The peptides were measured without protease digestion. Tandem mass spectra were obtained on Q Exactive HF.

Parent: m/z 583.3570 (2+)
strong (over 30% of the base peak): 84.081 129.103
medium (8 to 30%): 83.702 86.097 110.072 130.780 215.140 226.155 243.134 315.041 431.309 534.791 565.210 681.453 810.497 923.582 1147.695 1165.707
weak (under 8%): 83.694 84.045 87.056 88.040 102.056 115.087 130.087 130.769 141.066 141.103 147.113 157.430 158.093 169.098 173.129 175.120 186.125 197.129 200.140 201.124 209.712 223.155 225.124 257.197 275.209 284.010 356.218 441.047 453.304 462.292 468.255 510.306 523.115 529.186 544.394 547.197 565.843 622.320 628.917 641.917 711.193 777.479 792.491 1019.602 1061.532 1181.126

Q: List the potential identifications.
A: ELLEHIRKK - high, 99%

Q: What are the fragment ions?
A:
imm. E-H2O	84.045
imm. K-NH3	84.081
imm. L/I	86.097
a1	102.056
imm. H	110.072
y1-H2O	129.103
y1-NH3	130.087
y1	147.113
a2	215.140
b2-H2O	225.124
b2	243.134
y2-H2O	257.197
y2	275.209
b3	356.218
y3	431.309
y7++	462.292
b8++	510.306
y4	544.394
b5	622.320
y5	681.453
y6-H2O	792.491
y6	810.497
y7	923.582
b8	1019.602
precursor	1165.707

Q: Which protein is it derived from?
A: Ribosomal protein S6 kinase alpha-4 (RPS6KA4, O75676), residues 490 to 498.

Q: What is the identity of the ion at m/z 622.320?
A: For m/z 622.320, the assignment is b5: the first 5 residues (ELLEH), charge 1+.

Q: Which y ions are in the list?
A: y1, y2, y3, y4, y5, y6 and y7.